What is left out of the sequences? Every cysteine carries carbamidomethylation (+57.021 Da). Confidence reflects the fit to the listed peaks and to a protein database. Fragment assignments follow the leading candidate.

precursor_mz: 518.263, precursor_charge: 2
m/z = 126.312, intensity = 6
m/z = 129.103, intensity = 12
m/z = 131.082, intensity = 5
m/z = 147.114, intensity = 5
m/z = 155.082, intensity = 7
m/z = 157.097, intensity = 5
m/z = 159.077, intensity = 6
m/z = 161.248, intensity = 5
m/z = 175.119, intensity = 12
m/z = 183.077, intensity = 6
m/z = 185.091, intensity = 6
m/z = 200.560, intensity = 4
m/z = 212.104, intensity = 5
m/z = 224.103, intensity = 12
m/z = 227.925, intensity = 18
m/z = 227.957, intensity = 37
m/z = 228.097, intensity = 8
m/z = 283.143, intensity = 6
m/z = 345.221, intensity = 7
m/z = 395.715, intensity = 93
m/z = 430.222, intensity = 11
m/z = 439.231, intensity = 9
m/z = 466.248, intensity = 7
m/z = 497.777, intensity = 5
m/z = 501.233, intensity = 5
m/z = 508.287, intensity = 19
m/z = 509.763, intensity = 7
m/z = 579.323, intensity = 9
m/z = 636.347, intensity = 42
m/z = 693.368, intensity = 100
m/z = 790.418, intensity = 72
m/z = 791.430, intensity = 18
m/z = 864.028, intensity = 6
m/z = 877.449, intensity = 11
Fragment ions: 175.119 is y(1) +R, 345.221 is y(3) +VA, 508.287 is y(4) +Y, 579.323 is y(5) +A, 636.347 is y(6) +G, 693.368 is y(7) +G, 790.418 is y(8) +P, 395.715 is y(8) 2+, 877.449 is y(9) +S, 439.231 is y(9) 2+, 159.077 is b(2) +AS, 430.222 is y(9)-H2O 2+, 228.097 is b(3)-H2O, 131.082 is a(2), 155.082 is internal-PG, 157.097 is internal-SP-CO, 185.091 is internal-SP, 212.104 is internal-PGG, 283.143 is internal-PGGA
Match: ASSPGGAYVAR [90%]
Molecular formula: C44H70N14O15 | Calculated monoisotopic mass: 1034.5145 Da | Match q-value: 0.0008 | From protein: Vimentin (Vim, E3VX82) | Residues: 54-64

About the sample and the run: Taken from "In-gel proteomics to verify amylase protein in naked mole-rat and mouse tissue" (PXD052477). The study covers Mus musculus and Heterocephalus glaber. Recorded for this sample: extract: in-gel tryptic digest. Digestion was done with trypsin. MS2 spectra: HCD, acquired on Orbitrap Exploris 480.